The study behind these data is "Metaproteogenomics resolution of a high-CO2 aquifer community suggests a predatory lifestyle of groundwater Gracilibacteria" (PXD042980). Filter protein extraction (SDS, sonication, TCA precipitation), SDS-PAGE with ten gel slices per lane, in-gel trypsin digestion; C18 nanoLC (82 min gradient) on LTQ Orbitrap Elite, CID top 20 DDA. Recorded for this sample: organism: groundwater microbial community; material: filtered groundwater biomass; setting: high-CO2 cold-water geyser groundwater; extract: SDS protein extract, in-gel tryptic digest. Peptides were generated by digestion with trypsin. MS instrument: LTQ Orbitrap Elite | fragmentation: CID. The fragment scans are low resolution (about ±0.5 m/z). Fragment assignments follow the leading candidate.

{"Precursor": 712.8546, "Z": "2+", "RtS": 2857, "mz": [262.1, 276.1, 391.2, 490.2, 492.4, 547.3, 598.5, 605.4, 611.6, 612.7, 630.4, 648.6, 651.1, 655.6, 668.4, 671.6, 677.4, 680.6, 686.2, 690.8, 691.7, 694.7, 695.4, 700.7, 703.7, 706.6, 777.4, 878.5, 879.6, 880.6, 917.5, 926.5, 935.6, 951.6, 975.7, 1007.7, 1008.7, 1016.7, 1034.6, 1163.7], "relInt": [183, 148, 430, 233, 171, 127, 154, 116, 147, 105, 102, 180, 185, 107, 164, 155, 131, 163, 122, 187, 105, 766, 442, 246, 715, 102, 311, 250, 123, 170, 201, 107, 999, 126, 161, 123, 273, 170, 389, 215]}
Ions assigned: y2 +TR at 276.1, y4 +TD at 492.4, y5 +I at 605.4, y6 +T at 706.6, y7 +A at 777.4, y8 +T at 878.5, y9 +G at 935.6, y10 +V at 1034.6, y11 +E at 1163.7, b2 +NF at 262.1, b4 +EV at 490.2, b5 +G at 547.3, b6 +T at 648.6, y9-H2O at 917.5, b6-H2O at 630.4, y3 or b3 at 391.2, b10-H2O or y10-H2O at 1016.7, precursor-H2O++ at 703.7, y8 isotope at 879.6
Likeliest peptide: NFEVGTATITDTR
Posterior probability: 99%
Modified residues: none
Molecular formula: C60H97N17O23
Calculated mass: 1423.6943 Da
Share of listed intensity explained: 56%